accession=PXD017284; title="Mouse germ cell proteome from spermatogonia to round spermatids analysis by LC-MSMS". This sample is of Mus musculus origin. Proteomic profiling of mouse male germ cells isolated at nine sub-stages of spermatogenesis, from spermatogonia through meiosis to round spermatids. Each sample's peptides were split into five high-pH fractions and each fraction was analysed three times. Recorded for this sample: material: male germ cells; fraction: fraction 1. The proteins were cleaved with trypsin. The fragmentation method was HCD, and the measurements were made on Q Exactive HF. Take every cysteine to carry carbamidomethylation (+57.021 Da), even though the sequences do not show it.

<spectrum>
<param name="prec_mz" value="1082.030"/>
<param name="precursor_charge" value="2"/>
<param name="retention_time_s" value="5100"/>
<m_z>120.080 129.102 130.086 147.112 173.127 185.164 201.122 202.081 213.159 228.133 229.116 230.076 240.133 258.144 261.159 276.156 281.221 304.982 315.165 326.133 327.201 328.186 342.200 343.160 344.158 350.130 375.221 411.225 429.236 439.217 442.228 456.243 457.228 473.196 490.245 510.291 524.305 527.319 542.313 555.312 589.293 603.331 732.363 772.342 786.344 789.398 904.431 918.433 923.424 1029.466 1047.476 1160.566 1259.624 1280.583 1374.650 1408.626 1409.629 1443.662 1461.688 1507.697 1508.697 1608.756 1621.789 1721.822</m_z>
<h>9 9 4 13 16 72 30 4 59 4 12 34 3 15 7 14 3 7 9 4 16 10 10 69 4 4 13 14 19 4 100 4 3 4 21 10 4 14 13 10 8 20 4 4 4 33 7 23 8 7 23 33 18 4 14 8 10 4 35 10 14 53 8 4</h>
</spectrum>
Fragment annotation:
147.112	y1
276.156	y2
375.221	y3
490.245	y4
603.331	y5
732.363	y6
789.398	y7
918.433	y8
1047.476	y9
1160.566	y10
1259.624	y11
1374.650	y12
1461.688	y13
1608.756	y14
1721.822	y15
213.159	b2
327.201	b3
442.228	b4
555.312	b5
904.431	b8
129.102	y1-18
130.086	y1-17
258.144	y2-18
1029.466	y9-18
1443.662	y13-18
185.164	a2
527.319	a5
201.122	DI-28 internal
202.081	ND-28 internal
228.133	IN internal
229.116	DI internal
230.076	ND internal
261.159	IF internal
328.186	DVL internal
342.200	VLE internal
343.160	IND internal
350.130	FSD internal
456.243	INDI internal
457.228	DVLE internal
120.080	imm. F
Candidate peptides:
- VINDIFSDVLEEGELDVEK [high, 99%]
Calculated monoisotopic mass: 2162.0631 Da
Explained intensity: 82%
Bond coverage: 17 of 18
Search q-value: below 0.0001
Protein match: Anillin (Anln, Q8K298)
Protein positions: 559-577
Species: Mus musculus
Measured neutral mass: 2162.045 Da
Residues the ladder does not order: V1-I2